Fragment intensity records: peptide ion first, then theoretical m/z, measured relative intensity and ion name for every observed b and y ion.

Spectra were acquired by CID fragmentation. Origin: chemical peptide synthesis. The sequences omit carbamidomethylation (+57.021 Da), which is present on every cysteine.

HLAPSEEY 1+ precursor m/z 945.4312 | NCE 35
322.187 7 b3
506.272 2 b5
527.198 1 y4
624.251 100 y5
635.315 13 b6
695.288 88 y6
764.357 38 b7
808.372 4 y7

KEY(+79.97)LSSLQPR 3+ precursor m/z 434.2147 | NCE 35
129.576 3 b2(2+)
175.119 10 y1
200.619 5 y3(2+)
251.091 2 b3(2+)
257.161 13 y4(2+)
258.145 2 b2
272.172 59 y2
300.677 22 y5(2+)
307.633 5 b4(2+)
344.193 13 y6(2+)
351.149 15 b5(2+)
394.665 5 b6(2+)
400.230 100 y3
451.207 35 b7(2+)
501.174 10 b3
513.314 21 y4
515.236 60 b8(2+)
522.250 4 y8(2+)
563.763 3 b9(2+)
586.771 7 y9(2+)
600.346 12 y5
614.259 18 b4
687.378 3 y6
701.291 15 b5
788.323 19 b6
901.407 3 b7

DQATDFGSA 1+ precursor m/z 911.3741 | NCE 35
315.130 2 b3
381.177 3 y4
416.178 3 b4
496.204 6 y5
531.205 14 b5
597.251 12 y6
668.289 15 y7
678.273 58 b6
735.294 30 b7
796.347 2 y8
822.326 100 b8

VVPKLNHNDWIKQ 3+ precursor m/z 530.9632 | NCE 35
199.144 8 b2
275.171 1 y2
394.742 2 b7(2+)
402.206 1 y6(2+)
451.764 2 b8(2+)
509.277 4 b9(2+)
574.335 4 y4
584.299 1 y9(2+)
602.317 1 b10(2+)
648.346 1 y10(2+)
658.859 4 b11(2+)
689.362 6 y5
696.873 100 y11(2+)
722.907 17 b12(2+)
746.407 1 y12(2+)
803.405 2 y6

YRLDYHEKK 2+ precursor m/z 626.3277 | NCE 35
275.208 14 y2
320.172 3 b2
404.250 5 y3
424.706 12 b6(2+)
433.256 3 b3
489.227 45 b7(2+)
541.309 8 y4
544.796 9 y8(2+)
548.283 71 b4
553.275 100 b8(2+)
704.373 33 y5
711.346 5 b5
819.400 2 y6
848.405 29 b6
932.484 3 y7
977.448 58 b7
1105.542 13 b8

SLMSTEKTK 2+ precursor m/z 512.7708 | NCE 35
201.123 26 b2
248.160 6 y2
332.164 6 b3
347.193 4 y6(2+)
376.255 13 y3
389.194 4 b7(2+)
412.713 85 y7(2+)
419.196 4 b4
439.718 6 b8(2+)
469.255 11 y8(2+)
505.298 13 y4
606.346 21 y5
649.286 4 b6
693.378 87 y6
777.381 2 b7
824.418 100 y7
878.429 11 b8

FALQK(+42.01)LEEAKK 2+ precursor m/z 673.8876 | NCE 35
219.113 7 b2
275.208 4 y2
302.669 2 y5(2+)
332.197 5 b3
346.245 11 y3
372.226 2 b6(2+)
436.747 1 b7(2+)
444.263 2 y7(2+)
460.255 6 b4
475.287 20 y4
501.269 3 b8(2+)
508.293 10 y8(2+)
564.835 100 y9(2+)
600.835 24 b10(2+)
604.330 24 y5
630.361 13 b5
717.414 38 y6
743.445 8 b6
872.488 13 b7
887.520 54 y7
1001.530 12 b8
1015.578 27 y8
1072.567 15 b9
1128.662 13 y9
1199.699 2 y10
1200.662 10 b10

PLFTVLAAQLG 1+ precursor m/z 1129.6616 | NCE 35
558.329 5 b5
671.413 12 b6
742.450 15 b7
813.487 27 b8
941.545 49 b9
1032.609 2 y10
1054.630 100 b10

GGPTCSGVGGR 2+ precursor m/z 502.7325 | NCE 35
175.119 2 y1
232.140 3 y2
289.162 22 y3
313.151 7 b4
346.661 1 y7(2+)
388.230 5 y4
445.252 100 y5
473.181 12 b5
474.222 8 y10(2+)
532.284 32 y6
560.213 4 b6
617.235 2 b7
692.314 29 y7
716.303 9 b8
773.325 2 b9
793.362 6 y8
830.346 1 b10

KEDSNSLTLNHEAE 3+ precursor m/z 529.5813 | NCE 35
219.098 2 y2
258.145 1 b2
331.143 1 b6(2+)
356.667 2 y6(2+)
373.172 3 b3
387.685 7 b7(2+)
407.190 7 y7(2+)
438.209 10 b8(2+)
463.733 2 y8(2+)
485.199 1 y4
494.751 4 b9(2+)
507.249 2 y9(2+)
551.772 1 b10(2+)
599.242 9 y5
620.302 2 b11(2+)
661.279 7 b6
684.823 14 b12(2+)
712.326 11 y6
720.342 100 b13(2+)
729.821 4 y13(2+)
774.363 5 b7
813.374 13 y7
875.411 2 b8

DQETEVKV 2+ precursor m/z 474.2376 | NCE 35
244.093 39 b2
246.181 49 y2
345.250 23 y3
373.135 17 b3
415.698 21 b7(2+)
416.724 13 y7(2+)
575.340 39 y5
603.226 15 b5
702.294 76 b6
704.383 100 y6
830.389 24 b7

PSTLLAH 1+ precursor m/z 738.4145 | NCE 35
227.114 8 y2
286.140 5 b3
340.198 9 y3
399.224 22 b4
453.282 7 y4
512.308 34 b5
554.330 12 y5
583.345 100 b6
641.362 6 y6

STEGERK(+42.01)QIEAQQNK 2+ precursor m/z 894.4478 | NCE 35
261.156 4 y2
389.214 6 y3
479.751 1 y8(2+)
517.273 6 y4
536.275 3 b9(2+)
588.310 45 y5
600.796 3 b10(2+)
636.315 4 b11(2+)
642.855 19 y10(2+)
660.295 10 b6
700.344 8 b12(2+)
707.376 3 y11(2+)
717.353 28 y6
735.887 46 y12(2+)
764.374 5 b13(2+)
800.408 9 y13(2+)
821.395 7 b14(2+)
830.437 34 y7
850.932 3 y14(2+)
958.459 38 b8
1071.543 67 b9
1128.601 8 y9
1200.585 100 b10
1271.623 54 b11
1284.702 3 y10
1399.681 56 b12
1527.740 26 b13
1641.783 4 b14

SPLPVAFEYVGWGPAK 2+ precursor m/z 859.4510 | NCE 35
298.176 8 b3
315.203 5 y3
372.224 16 y4
395.229 1 b4
494.297 6 b5
558.303 8 y5
565.334 9 b6
615.325 27 y6
710.867 100 y13(2+)
712.403 25 b7
714.393 11 y7
767.409 58 y14(2+)
815.935 2 y15(2+)
841.445 8 b8
877.457 19 y8
1004.509 5 b9
1006.499 24 y9
1103.577 11 b10
1153.568 38 y10
1160.599 4 b11
1224.605 32 y11
1323.673 7 y12
1346.678 10 b12
1403.699 4 b13
1420.726 60 y13
1533.810 3 y14
1571.789 2 b15